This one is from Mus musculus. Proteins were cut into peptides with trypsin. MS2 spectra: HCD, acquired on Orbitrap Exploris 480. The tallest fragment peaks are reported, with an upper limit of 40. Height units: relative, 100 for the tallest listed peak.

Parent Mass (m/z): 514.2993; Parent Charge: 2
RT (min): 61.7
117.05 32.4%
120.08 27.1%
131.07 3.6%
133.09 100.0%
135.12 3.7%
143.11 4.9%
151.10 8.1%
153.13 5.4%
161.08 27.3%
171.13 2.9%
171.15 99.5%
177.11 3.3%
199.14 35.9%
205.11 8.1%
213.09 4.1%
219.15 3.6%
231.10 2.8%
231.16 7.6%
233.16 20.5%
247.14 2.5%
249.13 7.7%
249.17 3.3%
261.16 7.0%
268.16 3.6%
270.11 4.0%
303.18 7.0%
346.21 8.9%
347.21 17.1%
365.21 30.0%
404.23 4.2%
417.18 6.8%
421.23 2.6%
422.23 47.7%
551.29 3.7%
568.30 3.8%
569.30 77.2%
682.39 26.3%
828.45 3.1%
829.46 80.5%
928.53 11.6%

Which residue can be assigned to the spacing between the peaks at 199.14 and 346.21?
gap=147.07; residue=phenylalanine (F); residue mass=147.07

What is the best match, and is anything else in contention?
VVFIFGPDK(+6)
Chance of being right: 99%

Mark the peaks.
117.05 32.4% unassigned
120.08 27.1% immonium F
131.07 3.6% unassigned
133.09 100.0% unassigned
135.12 3.7% y1-18
143.11 4.9% unassigned
151.10 8.1% unassigned
153.13 5.4% y1
161.08 27.3% unassigned
171.13 2.9% unassigned
171.15 99.5% a2
177.11 3.3% unassigned
199.14 35.9% b2
205.11 8.1% unassigned
213.09 4.1% internal PD
219.15 3.6% internal VF-28
231.10 2.8% unassigned
231.16 7.6% unassigned
233.16 20.5% internal FI-28
247.14 2.5% internal VF
249.13 7.7% unassigned
249.17 3.3% unassigned
261.16 7.0% internal FI
268.16 3.6% y2
270.11 4.0% internal GPD
303.18 7.0% unassigned
346.21 8.9% b3
347.21 17.1% y3-18
365.21 30.0% y3
404.23 4.2% y4-18
417.18 6.8% internal FGPD
421.23 2.6% unassigned
422.23 47.7% y4
551.29 3.7% y5-18
568.30 3.8% unassigned
569.30 77.2% y5
682.39 26.3% y6
828.45 3.1% unassigned
829.46 80.5% y7
928.53 11.6% y8